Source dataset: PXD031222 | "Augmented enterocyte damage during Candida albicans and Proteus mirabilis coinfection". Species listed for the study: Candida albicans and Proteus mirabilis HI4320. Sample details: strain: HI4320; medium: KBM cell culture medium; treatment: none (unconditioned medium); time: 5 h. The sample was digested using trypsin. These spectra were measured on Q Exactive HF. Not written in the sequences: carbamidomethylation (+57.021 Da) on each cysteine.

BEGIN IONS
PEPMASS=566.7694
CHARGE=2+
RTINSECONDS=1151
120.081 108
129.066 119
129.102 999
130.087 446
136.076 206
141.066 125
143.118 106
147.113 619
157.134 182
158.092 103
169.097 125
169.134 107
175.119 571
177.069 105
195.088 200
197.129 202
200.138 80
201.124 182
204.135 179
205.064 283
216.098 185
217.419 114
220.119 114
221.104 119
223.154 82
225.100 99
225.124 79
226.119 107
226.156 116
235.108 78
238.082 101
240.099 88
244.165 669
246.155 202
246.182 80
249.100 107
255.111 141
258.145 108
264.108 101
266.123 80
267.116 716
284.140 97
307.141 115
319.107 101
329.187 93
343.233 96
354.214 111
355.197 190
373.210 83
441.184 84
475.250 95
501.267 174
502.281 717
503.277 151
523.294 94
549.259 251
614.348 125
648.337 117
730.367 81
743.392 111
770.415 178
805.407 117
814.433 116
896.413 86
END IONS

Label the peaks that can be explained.
129.10 y1-H2O; 130.09 y1-NH3; 141.07 b2-CH4SO; 147.11 y1; 177.07 a2; 205.06 b2; 226.16 y2-H2O; 244.17 y2; 255.11 b3-CH4SO; 319.11 b3; 354.21 y3-H2O; 355.20 y3-NH3; 501.27 y4; 614.35 y5; 743.39 y6; 814.43 y7

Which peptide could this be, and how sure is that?
M(+15.99)GNAEIEQPK
Conf.: 0.99

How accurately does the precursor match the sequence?
The m/z calculates to 566.7688, so the error is +1.1 ppm.

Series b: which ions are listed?
b2 and b3.

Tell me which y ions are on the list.
y1, y2, y4, y5, y6 and y7.

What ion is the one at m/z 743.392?
The peak at m/z 743.392 is y6: the last 6 residues (EIEQPK), charge 1+.